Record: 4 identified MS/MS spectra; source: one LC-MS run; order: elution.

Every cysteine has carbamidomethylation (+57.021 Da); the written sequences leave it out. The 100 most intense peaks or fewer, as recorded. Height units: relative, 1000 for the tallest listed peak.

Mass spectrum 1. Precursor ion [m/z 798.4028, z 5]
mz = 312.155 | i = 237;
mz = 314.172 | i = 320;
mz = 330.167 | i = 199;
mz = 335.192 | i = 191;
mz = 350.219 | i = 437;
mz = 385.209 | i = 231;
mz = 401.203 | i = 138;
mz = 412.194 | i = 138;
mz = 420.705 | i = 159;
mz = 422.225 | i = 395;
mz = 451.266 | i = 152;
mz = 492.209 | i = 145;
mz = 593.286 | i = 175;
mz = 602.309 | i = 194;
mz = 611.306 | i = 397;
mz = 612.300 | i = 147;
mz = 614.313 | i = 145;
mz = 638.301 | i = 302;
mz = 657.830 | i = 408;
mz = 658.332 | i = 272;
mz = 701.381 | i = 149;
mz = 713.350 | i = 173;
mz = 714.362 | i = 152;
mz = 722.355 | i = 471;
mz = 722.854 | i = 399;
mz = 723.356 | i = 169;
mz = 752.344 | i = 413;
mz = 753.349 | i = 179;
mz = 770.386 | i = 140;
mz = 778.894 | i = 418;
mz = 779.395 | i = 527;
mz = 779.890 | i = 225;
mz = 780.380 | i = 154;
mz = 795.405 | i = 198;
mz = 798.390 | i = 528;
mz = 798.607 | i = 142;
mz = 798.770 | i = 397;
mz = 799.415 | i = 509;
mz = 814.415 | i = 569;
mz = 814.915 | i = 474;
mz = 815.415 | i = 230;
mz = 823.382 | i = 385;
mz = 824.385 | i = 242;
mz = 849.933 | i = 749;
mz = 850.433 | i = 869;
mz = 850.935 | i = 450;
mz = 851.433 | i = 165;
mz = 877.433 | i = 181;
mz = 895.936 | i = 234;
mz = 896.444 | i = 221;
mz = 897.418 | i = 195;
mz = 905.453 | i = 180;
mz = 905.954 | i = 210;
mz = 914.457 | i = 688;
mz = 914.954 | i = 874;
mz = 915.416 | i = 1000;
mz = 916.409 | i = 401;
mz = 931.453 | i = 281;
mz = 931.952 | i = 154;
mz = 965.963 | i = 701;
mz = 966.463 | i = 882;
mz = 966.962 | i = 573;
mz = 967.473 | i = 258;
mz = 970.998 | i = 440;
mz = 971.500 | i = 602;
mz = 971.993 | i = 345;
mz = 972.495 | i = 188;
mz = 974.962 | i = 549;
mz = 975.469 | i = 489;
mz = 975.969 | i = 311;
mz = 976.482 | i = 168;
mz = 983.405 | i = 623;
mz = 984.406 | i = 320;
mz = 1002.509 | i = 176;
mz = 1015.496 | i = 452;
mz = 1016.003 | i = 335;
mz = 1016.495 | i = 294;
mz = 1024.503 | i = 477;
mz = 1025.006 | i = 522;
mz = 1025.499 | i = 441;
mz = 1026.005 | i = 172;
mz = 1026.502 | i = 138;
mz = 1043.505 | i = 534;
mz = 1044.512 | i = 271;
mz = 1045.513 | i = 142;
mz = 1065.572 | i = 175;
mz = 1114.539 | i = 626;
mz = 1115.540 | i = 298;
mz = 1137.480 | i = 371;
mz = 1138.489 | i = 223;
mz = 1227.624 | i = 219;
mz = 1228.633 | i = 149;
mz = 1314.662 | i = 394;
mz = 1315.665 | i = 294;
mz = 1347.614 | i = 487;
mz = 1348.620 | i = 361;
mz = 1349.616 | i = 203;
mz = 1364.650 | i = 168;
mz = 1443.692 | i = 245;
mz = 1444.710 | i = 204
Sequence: IVHTCPDCPGPIKLSDASVLEAALESLAKYNSESTSK (confident)
Matched peaks: 312.155: int(LES-H2O), 314.172: int(LEA), 330.167: int(LES), 335.192: y3, 350.219: b3, 385.209: int(LEAA), 401.203: int(ALES), 412.194: b7 2+, 422.225: y4, 451.266: b4, 492.209: b8 2+, 593.286: b5-H2O, 611.306: b5, 614.313: y11 2+, 638.301: y6, 657.830: y12 2+, 658.332: y12 2+ iso1, 713.350: y13-H2O 2+, 722.355: y13 2+, 722.854: y13 2+ iso1, 723.356: y13 2+ iso2, 752.344: y7, 753.349: y7 iso1, 770.386: y14-NH3 2+, 778.894: y14 2+, 779.395: y14 2+ iso1, 779.890: y14 2+ iso2, 814.415: y15 2+, 814.915: y15 2+ iso1, 815.415: y15 2+ iso2, 823.382: b7, 824.385: b7 iso1, 849.933: y16 2+, 850.433: y16 2+ iso1, 850.935: y16 2+ iso2, 851.433: y16 2+ iso3, 895.936: b16 2+, 896.444: b16 2+ iso1, 905.453: y17-H2O 2+, 905.954: y17-H2O 2+ iso1, 914.457: y17 2+, 914.954: y17 2+ iso1, 915.416: y8, 931.453: b17 2+, 931.952: b17 2+ iso1, 965.963: b18-H2O 2+, 966.463: b18-H2O 2+ iso1, 966.962: b18-H2O 2+ iso2, 970.998: y18 2+, 971.500: y18 2+ iso1, 971.993: y18 2+ iso2, 972.495: y18 2+ iso3, 974.962: b18 2+, 975.469: b18 2+ iso1, 975.969: b18 2+ iso2, 983.405: b8, 984.406: b8 iso1, 1015.496: b19-H2O 2+, 1016.003: b19-H2O 2+ iso1, 1024.503: b19 2+, 1025.006: b19 2+ iso1, 1025.499: b19 2+ iso2, 1026.005: b19 2+ iso3, 1043.505: y9, 1044.512: y9 iso1, 1045.513: y9 iso2, 1114.539: y10, 1115.540: y10 iso1, 1137.480: b10, 1138.489: b10 iso1, 1227.624: y11, 1228.633: y11 iso1, 1314.662: y12, 1315.665: y12 iso1, 1347.614: b12, 1348.620: b12 iso1, 1349.616: b12 iso2, 1443.692: y13

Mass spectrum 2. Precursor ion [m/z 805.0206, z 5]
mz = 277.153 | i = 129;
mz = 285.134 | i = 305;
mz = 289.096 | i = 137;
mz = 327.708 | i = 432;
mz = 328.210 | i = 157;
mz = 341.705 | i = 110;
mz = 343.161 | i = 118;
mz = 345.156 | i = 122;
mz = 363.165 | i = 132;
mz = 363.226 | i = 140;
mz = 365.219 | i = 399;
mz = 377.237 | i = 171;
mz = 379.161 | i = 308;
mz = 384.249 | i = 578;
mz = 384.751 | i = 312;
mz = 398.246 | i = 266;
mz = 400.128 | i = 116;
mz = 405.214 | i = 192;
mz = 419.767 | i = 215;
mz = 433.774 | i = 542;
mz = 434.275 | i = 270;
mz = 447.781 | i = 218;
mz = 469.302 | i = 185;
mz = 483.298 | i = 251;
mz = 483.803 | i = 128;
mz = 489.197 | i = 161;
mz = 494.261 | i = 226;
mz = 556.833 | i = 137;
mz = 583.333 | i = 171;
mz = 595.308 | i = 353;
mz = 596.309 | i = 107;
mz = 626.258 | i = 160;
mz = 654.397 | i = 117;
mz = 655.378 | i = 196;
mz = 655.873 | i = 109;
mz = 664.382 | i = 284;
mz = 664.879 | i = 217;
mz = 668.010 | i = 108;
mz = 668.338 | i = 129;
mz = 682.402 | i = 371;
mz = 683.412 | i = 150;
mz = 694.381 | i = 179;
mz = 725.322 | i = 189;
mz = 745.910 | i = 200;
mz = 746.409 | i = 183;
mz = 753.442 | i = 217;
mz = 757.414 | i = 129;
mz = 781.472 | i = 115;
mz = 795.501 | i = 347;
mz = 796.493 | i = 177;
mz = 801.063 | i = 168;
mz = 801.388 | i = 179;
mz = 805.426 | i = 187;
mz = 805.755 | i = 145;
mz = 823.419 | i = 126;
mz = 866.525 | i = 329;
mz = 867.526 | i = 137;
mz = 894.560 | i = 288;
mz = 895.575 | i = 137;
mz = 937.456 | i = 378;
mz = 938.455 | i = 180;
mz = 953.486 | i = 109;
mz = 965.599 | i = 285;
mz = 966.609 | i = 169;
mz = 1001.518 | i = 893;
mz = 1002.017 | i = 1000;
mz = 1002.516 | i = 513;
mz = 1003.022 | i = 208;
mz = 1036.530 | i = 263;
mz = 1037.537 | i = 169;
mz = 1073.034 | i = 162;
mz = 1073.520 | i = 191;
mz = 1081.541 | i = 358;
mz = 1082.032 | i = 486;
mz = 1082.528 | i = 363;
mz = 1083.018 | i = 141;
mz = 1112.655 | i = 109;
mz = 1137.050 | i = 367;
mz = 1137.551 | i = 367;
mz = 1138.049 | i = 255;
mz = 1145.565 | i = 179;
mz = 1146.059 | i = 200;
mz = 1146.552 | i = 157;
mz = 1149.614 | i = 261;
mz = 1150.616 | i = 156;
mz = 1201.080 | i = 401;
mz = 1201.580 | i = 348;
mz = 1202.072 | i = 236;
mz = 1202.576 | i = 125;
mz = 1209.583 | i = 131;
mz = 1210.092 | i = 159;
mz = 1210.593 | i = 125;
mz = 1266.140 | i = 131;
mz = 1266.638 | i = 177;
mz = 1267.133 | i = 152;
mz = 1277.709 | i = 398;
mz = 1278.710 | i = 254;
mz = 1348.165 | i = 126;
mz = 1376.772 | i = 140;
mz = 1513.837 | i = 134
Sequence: HFKGLVLVAFSQYLQQCPFEDHVKLVNEVTEFAK (confident)
Matched peaks: 277.153: int(YL), 285.134: b2, 289.096: int(QC), 341.705: b6 2+, 343.161: int(VNE), 345.156: int(FSQ-H2O), 363.165: int(FSQ), 365.219: y3, 379.161: int(SQY), 398.246: b7 2+, 405.214: int(QYL), 447.781: b8 2+, 483.298: b9 2+, 483.803: b9 2+ iso1, 489.197: int(PFED), 494.261: y4, 556.833: b10 2+, 583.333: b5, 595.308: y5, 596.309: y5 iso1, 626.258: int(PFEDH), 655.378: b12-H2O 2+, 664.382: b12 2+, 664.879: b12 2+ iso1, 668.010: y17 3+, 682.402: b6, 694.381: y6, 725.322: int(PFEDHV), 745.910: b13 2+, 746.409: b13 2+ iso1, 757.414: y13 2+, 795.501: b7, 823.419: y7, 894.560: b8, 937.456: y8, 938.455: y8 iso1, 965.599: b9, 966.609: b9 iso1, 1001.518: y17 2+, 1002.017: y17 2+ iso1, 1002.516: y17 2+ iso2, 1003.022: y17 2+ iso3, 1036.530: y9, 1037.537: y9 iso1, 1073.034: y18-NH3 2+, 1081.541: y18 2+, 1112.655: b10, 1137.050: y19-NH3 2+, 1137.551: y19-NH3 2+ iso1, 1138.049: y19-NH3 2+ iso2, 1145.565: y19 2+, 1146.059: y19 2+ iso1, 1146.552: y19 2+ iso2, 1149.614: y10, 1150.616: y10 iso1, 1201.080: y20-NH3 2+, 1201.580: y20-NH3 2+ iso1, 1202.072: y20-NH3 2+ iso2, 1202.576: y20-NH3 2+ iso3, 1209.583: y20 2+, 1210.092: y20 2+ iso1, 1210.593: y20 2+ iso2, 1266.140: y21 2+, 1266.638: y21 2+ iso1, 1267.133: y21 2+ iso2, 1277.709: y11, 1278.710: y11 iso1, 1376.772: y12, 1513.837: y13

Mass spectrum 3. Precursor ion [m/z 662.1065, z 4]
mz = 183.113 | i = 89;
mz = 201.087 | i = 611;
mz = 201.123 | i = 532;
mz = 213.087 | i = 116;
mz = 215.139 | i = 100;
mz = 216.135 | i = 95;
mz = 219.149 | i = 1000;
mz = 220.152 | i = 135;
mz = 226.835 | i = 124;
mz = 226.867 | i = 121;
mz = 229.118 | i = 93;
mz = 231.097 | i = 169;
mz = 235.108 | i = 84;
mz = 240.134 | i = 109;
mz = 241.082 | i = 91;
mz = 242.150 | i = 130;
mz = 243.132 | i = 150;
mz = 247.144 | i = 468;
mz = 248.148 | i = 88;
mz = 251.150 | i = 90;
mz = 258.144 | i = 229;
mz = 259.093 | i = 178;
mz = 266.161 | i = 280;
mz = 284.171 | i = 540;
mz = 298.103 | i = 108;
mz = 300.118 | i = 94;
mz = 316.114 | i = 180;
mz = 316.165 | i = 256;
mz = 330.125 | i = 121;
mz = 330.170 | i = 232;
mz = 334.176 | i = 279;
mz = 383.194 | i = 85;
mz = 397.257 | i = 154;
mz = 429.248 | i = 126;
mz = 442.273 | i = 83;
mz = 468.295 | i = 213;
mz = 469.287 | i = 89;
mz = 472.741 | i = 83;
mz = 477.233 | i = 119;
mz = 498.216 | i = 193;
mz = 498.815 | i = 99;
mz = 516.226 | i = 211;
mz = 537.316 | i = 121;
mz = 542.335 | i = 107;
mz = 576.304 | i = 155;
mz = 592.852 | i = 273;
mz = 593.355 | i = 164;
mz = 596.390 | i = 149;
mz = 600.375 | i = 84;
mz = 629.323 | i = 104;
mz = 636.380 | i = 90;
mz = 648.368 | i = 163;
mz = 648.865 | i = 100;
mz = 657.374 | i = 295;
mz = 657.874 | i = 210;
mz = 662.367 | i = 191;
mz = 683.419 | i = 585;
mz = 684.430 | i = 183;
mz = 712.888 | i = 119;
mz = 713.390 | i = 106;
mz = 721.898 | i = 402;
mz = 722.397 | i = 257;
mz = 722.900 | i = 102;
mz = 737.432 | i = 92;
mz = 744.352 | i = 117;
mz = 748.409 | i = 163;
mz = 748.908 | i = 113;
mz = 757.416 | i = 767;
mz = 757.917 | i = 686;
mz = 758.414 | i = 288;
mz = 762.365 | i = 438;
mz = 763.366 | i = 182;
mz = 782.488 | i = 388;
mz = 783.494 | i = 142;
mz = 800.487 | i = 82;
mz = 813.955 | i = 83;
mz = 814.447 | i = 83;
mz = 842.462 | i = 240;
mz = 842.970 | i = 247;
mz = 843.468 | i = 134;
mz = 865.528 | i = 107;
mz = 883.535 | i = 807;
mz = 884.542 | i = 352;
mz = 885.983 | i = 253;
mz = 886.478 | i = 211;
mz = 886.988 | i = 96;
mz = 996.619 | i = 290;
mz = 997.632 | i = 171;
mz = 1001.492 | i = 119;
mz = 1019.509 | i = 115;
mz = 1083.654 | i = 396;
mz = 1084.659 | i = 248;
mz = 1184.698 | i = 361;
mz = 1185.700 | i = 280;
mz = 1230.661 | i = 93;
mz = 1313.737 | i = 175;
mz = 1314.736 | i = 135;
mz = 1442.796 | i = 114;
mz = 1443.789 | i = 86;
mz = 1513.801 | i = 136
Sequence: VFSLEADLSGIAEETSLTVSKALHK (confident)
Matched peaks: 183.113: int(SL-H2O), 201.087: int(EA), 201.123: int(SL), 213.087: int(ET-H2O), 215.139: int(LT), 216.135: int(SK), 219.149: a2, 220.152: a2 iso1, 229.118: int(DL), 231.097: int(ET), 235.108: int(FS), 240.134: int(LSG-H2O), 241.082: int(EE-H2O), 242.150: int(GIA), 243.132: int(LE), 247.144: b2, 248.148: b2 iso1, 251.150: int(LH), 258.144: int(LSG), 259.093: int(EE), 266.161: y2-H2O, 284.171: y2, 298.103: int(EAD-H2O), 316.114: int(EAD), 316.165: b3-H2O, 334.176: b3, 397.257: y3, 429.248: b4-H2O, 442.273: y8 2+, 468.295: y4, 477.233: int(FSLE), 498.815: y9 2+, 542.335: y10 2+, 576.304: b5, 592.852: y11 2+, 593.355: y11 2+ iso1, 596.390: y5, 629.323: b6-H2O, 648.368: y12-H2O 2+, 648.865: y12-H2O 2+ iso1, 657.374: y12 2+, 657.874: y12 2+ iso1, 683.419: y6, 712.888: y13-H2O 2+, 713.390: y13-H2O 2+ iso1, 721.898: y13 2+, 722.397: y13 2+ iso1, 722.900: y13 2+ iso2, 744.352: b7-H2O, 748.409: y14-H2O 2+, 748.908: y14-H2O 2+ iso1, 757.416: y14 2+, 757.917: y14 2+ iso1, 758.414: y14 2+ iso2, 762.365: b7, 763.366: b7 iso1, 782.488: y7, 783.494: y7 iso1, 813.955: y15 2+, 842.462: y16 2+, 842.970: y16 2+ iso1, 843.468: y16 2+ iso2, 865.528: y8-H2O, 883.535: y8, 884.542: y8 iso1, 885.983: y17 2+, 886.478: y17 2+ iso1, 996.619: y9, 1001.492: b10-H2O, 1019.509: b10, 1083.654: y10, 1084.659: y10 iso1, 1184.698: y11, 1185.700: y11 iso1, 1313.737: y12, 1314.736: y12 iso1, 1442.796: y13, 1443.789: y13 iso1, 1513.801: y14

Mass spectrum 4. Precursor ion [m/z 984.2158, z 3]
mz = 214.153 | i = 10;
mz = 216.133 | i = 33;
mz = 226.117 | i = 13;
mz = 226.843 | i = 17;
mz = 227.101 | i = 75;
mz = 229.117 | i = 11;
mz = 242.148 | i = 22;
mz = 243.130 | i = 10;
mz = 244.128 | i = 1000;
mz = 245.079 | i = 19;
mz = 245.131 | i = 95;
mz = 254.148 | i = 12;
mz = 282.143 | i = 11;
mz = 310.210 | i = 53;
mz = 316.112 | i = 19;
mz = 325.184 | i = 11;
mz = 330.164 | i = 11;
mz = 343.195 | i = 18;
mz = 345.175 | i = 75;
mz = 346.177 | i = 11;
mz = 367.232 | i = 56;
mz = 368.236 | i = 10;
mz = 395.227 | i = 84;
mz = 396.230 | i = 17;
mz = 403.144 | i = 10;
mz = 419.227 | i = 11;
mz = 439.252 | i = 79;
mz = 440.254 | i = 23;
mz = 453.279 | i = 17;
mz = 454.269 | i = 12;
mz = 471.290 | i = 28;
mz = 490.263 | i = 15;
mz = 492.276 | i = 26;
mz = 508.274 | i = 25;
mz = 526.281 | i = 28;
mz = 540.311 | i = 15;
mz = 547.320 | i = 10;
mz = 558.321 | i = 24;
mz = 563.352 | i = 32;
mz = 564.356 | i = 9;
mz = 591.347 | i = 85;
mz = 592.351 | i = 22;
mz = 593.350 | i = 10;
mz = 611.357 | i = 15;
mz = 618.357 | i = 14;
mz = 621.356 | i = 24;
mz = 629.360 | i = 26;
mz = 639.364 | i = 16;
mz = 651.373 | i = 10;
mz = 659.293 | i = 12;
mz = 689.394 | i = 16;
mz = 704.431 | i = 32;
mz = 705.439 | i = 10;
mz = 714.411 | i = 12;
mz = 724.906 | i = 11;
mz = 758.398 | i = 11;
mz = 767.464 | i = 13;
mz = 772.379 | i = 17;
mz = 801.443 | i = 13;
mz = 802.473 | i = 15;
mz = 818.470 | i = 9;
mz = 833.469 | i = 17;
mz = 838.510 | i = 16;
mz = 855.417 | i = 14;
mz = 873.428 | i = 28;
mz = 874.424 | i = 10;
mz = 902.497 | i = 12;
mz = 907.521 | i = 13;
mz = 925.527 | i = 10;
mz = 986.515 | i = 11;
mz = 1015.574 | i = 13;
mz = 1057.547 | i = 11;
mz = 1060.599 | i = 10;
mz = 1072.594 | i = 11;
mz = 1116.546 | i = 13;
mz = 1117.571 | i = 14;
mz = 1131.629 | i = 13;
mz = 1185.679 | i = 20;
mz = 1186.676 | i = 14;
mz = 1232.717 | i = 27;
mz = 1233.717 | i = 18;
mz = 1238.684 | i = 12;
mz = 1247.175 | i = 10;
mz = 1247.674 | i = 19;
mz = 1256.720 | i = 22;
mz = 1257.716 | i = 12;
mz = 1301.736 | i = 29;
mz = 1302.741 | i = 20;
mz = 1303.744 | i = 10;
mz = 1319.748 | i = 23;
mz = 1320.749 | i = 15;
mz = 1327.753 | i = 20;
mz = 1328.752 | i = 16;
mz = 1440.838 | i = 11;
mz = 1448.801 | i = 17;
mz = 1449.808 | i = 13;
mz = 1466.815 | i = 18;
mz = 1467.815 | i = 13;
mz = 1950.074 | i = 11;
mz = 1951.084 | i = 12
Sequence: [-17.0265]-QGLLPVLESLKASFLAAIDEASKQLTPQ (fairly confident)
Matched peaks: 214.153: int(QL-CO), 216.133: int(SK), 226.117: y2-H2O, 227.101: y2-NH3, 229.117: int(ID), 242.148: int(QL), 243.130: int(LE), 244.128: y2, 245.131: y2 iso1, 254.148: a3, 282.143: b3, 310.210: int(LPV), 316.112: int(DEA), 325.184: int(QLT-H2O), 330.164: int(LES), 343.195: int(QLT), 345.175: y3, 346.177: y3 iso1, 367.232: a4, 368.236: a4 iso1, 395.227: b4, 396.230: b4 iso1, 403.144: int(DEAS), 419.227: int(ASFL), 439.252: int(PVLE), 440.254: int(PVLE) iso1, 471.290: int(KQLT), 492.276: b5, 526.281: int(PVLES), 563.352: a6, 564.356: a6 iso1, 591.347: b6, 592.351: b6 iso1, 593.350: b6 iso2, 639.364: int(PVLESL), 651.373: b13-H2O 2+, 704.431: b7, 705.439: b7 iso1, 714.411: y6, 724.906: b14-H2O 2+, 801.443: y7, 833.469: b8, 902.497: b9-H2O, 1015.574: b10-H2O, 1116.546: y10, 1232.717: b12, 1233.717: b12 iso1, 1301.736: b13-H2O, 1302.741: b13-H2O iso1, 1303.744: b13-H2O iso2, 1319.748: b13, 1320.749: b13 iso1, 1448.801: b14-H2O, 1449.808: b14-H2O iso1, 1466.815: b14, 1467.815: b14 iso1, 1950.074: b19, 1951.084: b19 iso1

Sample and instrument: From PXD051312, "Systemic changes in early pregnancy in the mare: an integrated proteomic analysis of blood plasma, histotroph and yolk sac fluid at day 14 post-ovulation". The sample analysed here came from Equus caballus. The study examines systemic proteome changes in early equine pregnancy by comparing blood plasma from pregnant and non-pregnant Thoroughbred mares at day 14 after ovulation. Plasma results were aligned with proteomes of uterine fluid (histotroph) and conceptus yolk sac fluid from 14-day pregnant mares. Digest: trypsin. For these spectra the fragmentation method was HCD.